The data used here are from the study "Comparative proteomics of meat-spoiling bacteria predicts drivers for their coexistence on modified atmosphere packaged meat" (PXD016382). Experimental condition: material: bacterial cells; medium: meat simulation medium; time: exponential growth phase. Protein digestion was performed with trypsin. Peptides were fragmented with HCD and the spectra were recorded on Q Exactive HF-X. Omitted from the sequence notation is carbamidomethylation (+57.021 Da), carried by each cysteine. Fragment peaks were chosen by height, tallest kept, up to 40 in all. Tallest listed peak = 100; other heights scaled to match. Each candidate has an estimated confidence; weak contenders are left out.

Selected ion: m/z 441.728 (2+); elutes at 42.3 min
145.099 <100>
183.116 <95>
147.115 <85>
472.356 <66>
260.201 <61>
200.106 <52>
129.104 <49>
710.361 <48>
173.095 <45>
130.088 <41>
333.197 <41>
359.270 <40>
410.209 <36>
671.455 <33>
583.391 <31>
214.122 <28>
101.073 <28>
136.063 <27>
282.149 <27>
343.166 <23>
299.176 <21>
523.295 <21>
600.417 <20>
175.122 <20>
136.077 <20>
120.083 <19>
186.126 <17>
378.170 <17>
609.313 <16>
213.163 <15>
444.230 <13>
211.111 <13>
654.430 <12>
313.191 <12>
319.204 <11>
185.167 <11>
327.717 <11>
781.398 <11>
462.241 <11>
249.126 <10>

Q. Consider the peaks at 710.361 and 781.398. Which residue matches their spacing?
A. The interval measures 71.037 and matches alanine (A), residue mass 71.037.

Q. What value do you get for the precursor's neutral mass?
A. Subtract 1.00728 from the m/z and multiply the result by 2: 881.441 Da.

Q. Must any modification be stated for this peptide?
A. Modifications to report: none.

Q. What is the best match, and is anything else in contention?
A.
1) TATFEWK, firm

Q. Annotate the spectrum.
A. 120.08 -> Imm-F; 129.10 -> y1-H2O; 130.09 -> y1-NH3; 145.10 -> a2; 147.12 -> y1; 173.10 -> b2; 333.20 -> y2; 378.17 -> int TFE; 444.23 -> y3-H2O; 462.24 -> y3; 609.31 -> y4; 710.36 -> y5; 781.40 -> y6